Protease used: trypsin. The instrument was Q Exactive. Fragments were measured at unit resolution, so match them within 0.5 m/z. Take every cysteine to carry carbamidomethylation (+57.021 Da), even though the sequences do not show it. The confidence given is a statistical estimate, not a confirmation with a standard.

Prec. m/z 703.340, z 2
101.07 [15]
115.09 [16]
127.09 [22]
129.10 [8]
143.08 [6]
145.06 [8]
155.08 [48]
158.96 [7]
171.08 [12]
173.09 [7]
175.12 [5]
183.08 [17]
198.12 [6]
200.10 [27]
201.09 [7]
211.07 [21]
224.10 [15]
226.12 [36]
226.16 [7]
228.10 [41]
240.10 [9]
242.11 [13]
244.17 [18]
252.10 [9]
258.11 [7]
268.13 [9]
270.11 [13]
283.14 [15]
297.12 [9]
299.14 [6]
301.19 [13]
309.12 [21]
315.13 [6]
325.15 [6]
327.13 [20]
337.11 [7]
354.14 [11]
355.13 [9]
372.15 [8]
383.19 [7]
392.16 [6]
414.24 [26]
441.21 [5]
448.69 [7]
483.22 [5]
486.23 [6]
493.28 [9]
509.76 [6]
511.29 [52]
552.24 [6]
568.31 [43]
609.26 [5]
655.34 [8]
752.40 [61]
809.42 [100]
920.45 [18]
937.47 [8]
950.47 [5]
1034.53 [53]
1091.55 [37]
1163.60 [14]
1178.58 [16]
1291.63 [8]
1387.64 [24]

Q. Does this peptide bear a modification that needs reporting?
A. Negative.

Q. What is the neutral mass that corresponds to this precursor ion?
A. 1404.665 Da, obtained as 2 × (m/z − 1.00728).

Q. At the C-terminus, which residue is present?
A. Q, that is, glutamine.

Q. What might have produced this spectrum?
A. GEQGPKGEPGPAGPQ
Match probability: 99%
Competing matches: n/a

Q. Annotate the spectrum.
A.
| m/z | ion |
|---|---|
| 129.10 | y1-H2O |
| 158.96 | a2 |
| 226.12 | y2-H2O |
| 244.17 | y2 |
| 283.14 | y3-H2O |
| 297.12 | b3-H2O |
| 301.19 | y3 |
| 315.13 | b3 |
| 354.14 | b4-H2O |
| 441.21 | a5 |
| 752.40 | y8 |
| 809.42 | y9 |
| 920.45 | b10-NH3 or y10-NH3 |
| 937.47 | y10 or b10 |
| 1034.53 | y11 |
| 1091.55 | y12 |

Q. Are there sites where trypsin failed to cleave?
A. Missed cleavages: 1; C-terminal to K6.

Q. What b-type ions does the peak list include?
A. b3.